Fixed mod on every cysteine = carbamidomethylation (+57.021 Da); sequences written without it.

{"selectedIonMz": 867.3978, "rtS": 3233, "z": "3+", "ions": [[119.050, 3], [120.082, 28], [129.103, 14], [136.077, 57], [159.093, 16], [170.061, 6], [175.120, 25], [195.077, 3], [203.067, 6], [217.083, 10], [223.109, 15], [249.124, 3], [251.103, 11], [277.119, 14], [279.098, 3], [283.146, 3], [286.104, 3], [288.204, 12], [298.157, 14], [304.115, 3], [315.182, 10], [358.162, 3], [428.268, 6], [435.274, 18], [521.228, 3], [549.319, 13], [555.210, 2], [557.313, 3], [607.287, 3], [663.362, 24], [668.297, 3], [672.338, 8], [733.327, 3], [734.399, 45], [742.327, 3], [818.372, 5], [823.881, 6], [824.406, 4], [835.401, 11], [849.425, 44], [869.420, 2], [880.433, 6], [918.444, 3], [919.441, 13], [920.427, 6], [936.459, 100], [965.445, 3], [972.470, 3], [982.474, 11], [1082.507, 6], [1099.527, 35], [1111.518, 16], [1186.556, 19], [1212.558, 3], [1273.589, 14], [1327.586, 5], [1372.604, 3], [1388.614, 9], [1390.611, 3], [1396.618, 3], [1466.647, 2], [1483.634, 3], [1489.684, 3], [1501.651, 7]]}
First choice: WKLEDYFETDSSYSDANNFIR
Confidence: almost certain
PTMs: none | Calculated mass: 2599.1503 Da | Precursor error: +8.2 ppm | Cleavages seen: 19 of 20 | Species: Homo sapiens | Neutral mass: 2599.172 Da
Fragment ions:
120.082,immonium F
136.077,immonium Y
159.093,immonium W
175.120,y1
203.067,internal DS
217.083,internal TD
223.109,internal SY-CO
249.124,internal FE-CO
251.103,internal SY
277.119,internal FE
279.098,internal DY
286.104,internal TDS-H2O
288.204,y2
298.157,b2-NH3
304.115,internal TDS
315.182,b2
358.162,internal LED
428.268,b3
435.274,y3
521.228,internal LEDY
549.319,y4
555.210,internal EDYF
557.313,b4
663.362,y5
672.338,b5
734.399,y6
742.327,b12-H2O 2+
818.372,b6-NH3
835.401,b6
849.425,y7
918.444,y8-H2O
936.459,y8
965.445,b7-NH3
982.474,b7
1099.527,y9
1111.518,b8
1186.556,y10
1212.558,b9
1273.589,y11
1327.586,b10
1388.614,y12
1396.618,b11-H2O
1483.634,b12-H2O
1501.651,b12

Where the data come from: The sample analysed here came from Homo sapiens. Proteolysis: trypsin. The data were collected using HCD fragmentation.